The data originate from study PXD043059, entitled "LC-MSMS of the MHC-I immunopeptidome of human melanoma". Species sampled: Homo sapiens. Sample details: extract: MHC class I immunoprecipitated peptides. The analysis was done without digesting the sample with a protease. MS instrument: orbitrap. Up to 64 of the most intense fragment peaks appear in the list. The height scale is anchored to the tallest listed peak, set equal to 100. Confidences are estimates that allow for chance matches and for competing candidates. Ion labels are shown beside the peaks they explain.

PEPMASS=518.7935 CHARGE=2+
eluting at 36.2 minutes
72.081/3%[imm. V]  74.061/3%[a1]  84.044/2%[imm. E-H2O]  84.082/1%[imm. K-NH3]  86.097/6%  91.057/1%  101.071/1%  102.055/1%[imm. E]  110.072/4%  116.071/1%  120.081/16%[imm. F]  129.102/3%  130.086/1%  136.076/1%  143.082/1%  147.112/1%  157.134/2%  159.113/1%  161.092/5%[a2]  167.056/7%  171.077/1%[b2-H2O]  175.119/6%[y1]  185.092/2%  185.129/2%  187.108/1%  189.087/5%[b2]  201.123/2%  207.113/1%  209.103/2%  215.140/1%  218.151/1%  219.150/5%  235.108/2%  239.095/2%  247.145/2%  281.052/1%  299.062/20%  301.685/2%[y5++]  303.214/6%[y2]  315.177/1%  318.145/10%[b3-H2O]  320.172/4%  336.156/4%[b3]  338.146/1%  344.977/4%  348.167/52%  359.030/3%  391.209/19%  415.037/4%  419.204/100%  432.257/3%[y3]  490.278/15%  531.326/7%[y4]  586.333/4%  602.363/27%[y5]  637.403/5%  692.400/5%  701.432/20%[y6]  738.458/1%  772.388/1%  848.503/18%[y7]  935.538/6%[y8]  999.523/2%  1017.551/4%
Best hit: TSFVAVEKR
Confidence: 99%
Bond coverage: 8 of 8; Source protein: Protein mono-ADP-ribosyltransferase PARP4 (PARP4, Q9UKK3); Taxon: Homo sapiens; Neutral mass: 1035.572 Da; Residues the ladder does not order: none